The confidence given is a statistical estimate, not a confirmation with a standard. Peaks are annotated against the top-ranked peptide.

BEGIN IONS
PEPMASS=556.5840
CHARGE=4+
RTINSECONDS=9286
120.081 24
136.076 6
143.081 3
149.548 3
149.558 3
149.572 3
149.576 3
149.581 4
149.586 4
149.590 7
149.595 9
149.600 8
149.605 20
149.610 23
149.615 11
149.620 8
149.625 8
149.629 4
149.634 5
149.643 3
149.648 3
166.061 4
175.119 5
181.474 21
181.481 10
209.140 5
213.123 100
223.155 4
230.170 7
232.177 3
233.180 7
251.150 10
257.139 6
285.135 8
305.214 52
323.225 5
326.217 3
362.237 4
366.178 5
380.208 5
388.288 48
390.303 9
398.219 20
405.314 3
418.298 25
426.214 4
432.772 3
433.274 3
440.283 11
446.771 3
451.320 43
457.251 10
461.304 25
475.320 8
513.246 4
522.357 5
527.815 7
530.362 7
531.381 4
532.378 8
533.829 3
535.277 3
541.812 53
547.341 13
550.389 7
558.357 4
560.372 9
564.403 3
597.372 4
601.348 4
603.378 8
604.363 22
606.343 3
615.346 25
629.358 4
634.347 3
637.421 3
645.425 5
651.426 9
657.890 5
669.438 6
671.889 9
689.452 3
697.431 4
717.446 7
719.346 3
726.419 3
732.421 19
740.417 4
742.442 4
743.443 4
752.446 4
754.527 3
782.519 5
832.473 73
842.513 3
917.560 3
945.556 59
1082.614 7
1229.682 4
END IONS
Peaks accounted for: [(213.123, "y2 +PP"), (645.425, "y3 +K[+304.2071]"), (418.298, "b1 +[+304.2071]-I"), (547.341, "b2 +E"), (604.363, "b3 +G"), (717.446, "b4 +L"), (832.473, "b5 +D"), (945.556, "b6 +I"), (1082.614, "b7 +H"), (541.812, "b7++"), (1229.682, "b8 +F"), (615.346, "b8++"), (671.889, "b9++ +I"), (740.417, "b10++ +H"), (606.343, "b8-H2O++"), (390.303, "a1"), (689.452, "a4"), (917.560, "a6"), (223.155, "internal IH-CO"), (251.150, "internal IH"), (257.139, "internal HF-CO"), (285.135, "internal HF"), (366.178, "internal DIH"), (398.219, "internal IHF"), (513.246, "internal DIHF"), (530.362, "internal K[+304.2071]P"), (532.378, "internal VK[+304.2071]"), (535.277, "internal HFIH"), (669.438, "internal HVK[+304.2071]"), (782.519, "internal IHVK[+304.2071]"), (120.081, "imm. F"), (305.214, "whole tag")]
Best match: [+304.2071]-IEGLDIHFIHVK[+304.2071]PP [almost certain, 99%]
Formula: C93[13C]14H169N21[15N]4O25 | Calculated monoisotopic mass: 2222.3073 Da | Precursor mass error: -0.2 ppm | Matched intensity: 54% | Precursor neutral mass: 2222.307 Da | Order not shown by the fragments: none

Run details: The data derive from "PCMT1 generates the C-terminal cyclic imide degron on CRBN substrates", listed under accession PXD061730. The study covers Homo sapiens and Mus musculus. Digestion protease: trypsin. The peptide ions were fragmented by HCD; the mass spectrometer was Orbitrap Eclipse.